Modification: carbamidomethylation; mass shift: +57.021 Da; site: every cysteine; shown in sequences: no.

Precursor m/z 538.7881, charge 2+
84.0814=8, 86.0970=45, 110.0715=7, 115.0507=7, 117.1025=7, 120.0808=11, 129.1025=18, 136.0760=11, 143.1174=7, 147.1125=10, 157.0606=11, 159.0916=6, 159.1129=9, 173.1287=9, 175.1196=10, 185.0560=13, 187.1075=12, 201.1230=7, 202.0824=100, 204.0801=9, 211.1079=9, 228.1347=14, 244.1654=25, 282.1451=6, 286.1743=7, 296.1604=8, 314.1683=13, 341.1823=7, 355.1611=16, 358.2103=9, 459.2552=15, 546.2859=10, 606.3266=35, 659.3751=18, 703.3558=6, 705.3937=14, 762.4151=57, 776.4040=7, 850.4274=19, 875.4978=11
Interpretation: SNIGVFTNPK - almost certain, 99%
PTMs: none | Elemental formula: C48H77N13O15 | Calculated mass: 1075.5662 Da | Intensity explained: 65% | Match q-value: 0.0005 | Protein: L-arabinitol 4-dehydrogenase (BJF96_g678, A0A2J8CNI0) | Location: 21-30 | Taxon: Verticillium dahliae | Order taken from the database: S1-N2
What each peak is:
ion	m/z
y_1	147.1125
y_2	244.1654
y_3	358.2103
y_4	459.2552
y_5	606.3266
y_6	705.3937
y_7	762.4151
y_8	875.4978
b_2	202.0824
y_1-H2O	129.1025
y_3-NH3	341.1823
b_2-NH3	185.0560
b_4-NH3	355.1611
internal NI	228.1347
imm(K-NH3)	84.0814
imm(L/I)	86.0970
imm(F)	120.0808

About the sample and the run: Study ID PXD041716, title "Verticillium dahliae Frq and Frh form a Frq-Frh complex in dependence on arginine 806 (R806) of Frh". The biological source of the sample is Verticillium dahliae JR2. The protein sample was treated with trypsin for digestion. MS used: Q Exactive HF. Note that fragments of known charge are reported as if singly charged.